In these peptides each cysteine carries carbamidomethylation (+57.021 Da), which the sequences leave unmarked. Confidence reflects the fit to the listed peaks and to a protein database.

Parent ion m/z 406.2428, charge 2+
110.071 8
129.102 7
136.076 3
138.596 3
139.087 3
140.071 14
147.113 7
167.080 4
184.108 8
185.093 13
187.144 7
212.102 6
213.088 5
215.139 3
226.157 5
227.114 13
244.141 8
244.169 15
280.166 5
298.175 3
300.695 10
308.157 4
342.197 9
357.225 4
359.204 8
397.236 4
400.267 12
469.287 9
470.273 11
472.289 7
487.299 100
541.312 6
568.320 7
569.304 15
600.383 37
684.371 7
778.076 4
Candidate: NPTRVPK - long shot / GGPLSPRK - long shot
More than one sequence is compatible with the scan.
Neutral mass: 810.471 Da
Fragment annotation (best match):
147.113,y1 +K
600.383,y5
300.695,y5^2
212.102,b2 +NP
568.320,b5 +TRV
129.102,y1-H2O
226.157,y2-H2O
184.108,a2
397.236,prec-H2O^2
357.225,internal TRV

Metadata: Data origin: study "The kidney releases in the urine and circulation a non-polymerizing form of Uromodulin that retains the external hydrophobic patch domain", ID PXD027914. Organism: Homo sapiens. Recorded for this sample: material: urine; method: Orbitrap Exploris 480, FAIMS 3 compensation voltages, 180 min gradient. Digestion protease: trypsin. Fragmented by HCD.